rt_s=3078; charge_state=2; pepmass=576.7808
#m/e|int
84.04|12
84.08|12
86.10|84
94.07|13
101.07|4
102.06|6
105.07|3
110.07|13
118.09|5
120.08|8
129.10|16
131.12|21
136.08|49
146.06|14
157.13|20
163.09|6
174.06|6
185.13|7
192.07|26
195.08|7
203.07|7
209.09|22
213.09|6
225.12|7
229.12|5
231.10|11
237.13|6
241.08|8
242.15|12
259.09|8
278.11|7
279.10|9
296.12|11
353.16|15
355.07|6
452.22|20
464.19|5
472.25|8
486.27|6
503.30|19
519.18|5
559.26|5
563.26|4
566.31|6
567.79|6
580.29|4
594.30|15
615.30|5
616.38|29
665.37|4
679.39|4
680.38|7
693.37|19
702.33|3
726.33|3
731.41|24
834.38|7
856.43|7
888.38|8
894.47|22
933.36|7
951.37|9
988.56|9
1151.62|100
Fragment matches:
118.09 → y1
503.30 → y4
616.38 → y5
731.41 → y6
894.47 → y7
259.09 → b2
229.12 → y2-17
486.27 → y4-17
241.08 → b2-18
519.18 → b4-18
102.06 → a1
231.10 → a2
84.04 → E-18 immonium
86.10 → L/I immonium
101.07 → Q immonium
136.08 → Y immonium
Sequence: EEYDIRTQV (99%)
Modified residues: none
Elemental formula: C49H77N13O19
Theoretical neutral mass: 1151.5459 Da
Intensity explained: 35%
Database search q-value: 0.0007
Measured neutral mass: 1151.547 Da
Order not fixed by the main ion series: R6-Q8

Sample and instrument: Sample origin: Homo sapiens. Sample conditions: extract: MHC class I immunoprecipitated peptides. Digestion enzyme: none used. Acquired on orbitrap.